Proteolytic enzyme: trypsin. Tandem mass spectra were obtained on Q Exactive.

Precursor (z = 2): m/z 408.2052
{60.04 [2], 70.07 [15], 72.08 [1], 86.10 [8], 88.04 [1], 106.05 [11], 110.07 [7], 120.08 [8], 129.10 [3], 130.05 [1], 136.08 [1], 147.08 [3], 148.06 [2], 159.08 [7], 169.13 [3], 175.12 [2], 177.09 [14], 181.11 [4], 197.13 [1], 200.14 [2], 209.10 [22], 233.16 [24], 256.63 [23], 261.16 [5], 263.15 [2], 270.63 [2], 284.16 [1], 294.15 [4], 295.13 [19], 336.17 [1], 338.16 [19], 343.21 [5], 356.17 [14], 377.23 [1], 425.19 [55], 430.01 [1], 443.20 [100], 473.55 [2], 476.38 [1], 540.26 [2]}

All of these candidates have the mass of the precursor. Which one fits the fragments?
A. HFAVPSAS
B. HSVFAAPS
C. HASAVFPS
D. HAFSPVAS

Option D, HAFSPVAS. The b and y ion matches total 3 for A, 1 for B, 2 for C and 7 for D.

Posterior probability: 99%
Fragment assignments: b4 at 443.20, b4-H2O at 425.19, b2 at 209.10, b3-H2O at 338.16, immonium P at 70.07, b3 at 356.17, y2 at 177.09, y1 at 106.05, immonium F at 120.08, immonium H at 110.07, y2-H2O at 159.08, a2 at 181.11, internal-PV-CO at 169.13, b5^2 at 270.63, b5 at 540.26, immonium S at 60.04, immonium V at 72.08, y1-H2O at 88.04, internal-PV at 197.13, internal-SPV at 284.16